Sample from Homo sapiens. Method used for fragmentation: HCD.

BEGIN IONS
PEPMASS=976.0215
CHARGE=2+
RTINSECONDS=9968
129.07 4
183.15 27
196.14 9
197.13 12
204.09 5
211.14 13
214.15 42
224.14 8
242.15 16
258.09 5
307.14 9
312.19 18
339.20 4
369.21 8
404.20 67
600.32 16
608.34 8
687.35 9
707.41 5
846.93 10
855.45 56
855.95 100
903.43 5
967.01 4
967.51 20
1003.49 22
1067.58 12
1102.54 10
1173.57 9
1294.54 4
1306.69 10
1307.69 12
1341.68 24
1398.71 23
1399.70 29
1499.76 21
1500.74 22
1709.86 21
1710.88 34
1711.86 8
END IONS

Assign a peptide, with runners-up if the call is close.
  QIPITGPAAVTSQSPVPC[Carbamidomethyl]K, 99%

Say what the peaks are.
| m/z | ion |
|---|---|
| 307.14 | y2 |
| 404.20 | y3 |
| 600.32 | y5 |
| 687.35 | y6 |
| 1003.49 | y9 |
| 1102.54 | y10 |
| 1173.57 | y11 |
| 1341.68 | y13 |
| 1398.71 | y14 |
| 1499.76 | y15 |
| 1709.86 | y17 |
| 855.45 | y17(2+) |
| 242.15 | b2 |
| 339.20 | b3 |
| 707.41 | b7 |
| 846.93 | y17-17(2+) |
| 224.14 | b2-18 |
| 214.15 | a2 |
| 967.01 | p-18(2+) |
| 967.51 | p-17(2+) |
| 183.15 | internal IP-28 |
| 197.13 | internal PV |
| 211.14 | internal IP |
| 258.09 | internal PC[Carbamidomethyl] |
| 312.19 | internal PIT |
| 369.21 | internal PITG |
| 855.95 | y17(2+) M+1 |

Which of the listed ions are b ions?
b2, b3 and b7.

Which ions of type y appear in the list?
y2, y3, y5, y6, y9, y10, y11, y13, y14, y15 and y17.

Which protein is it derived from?
Regulator of MON1-CCZ1 complex (RMC1, Q96DM3), residues 316 to 334.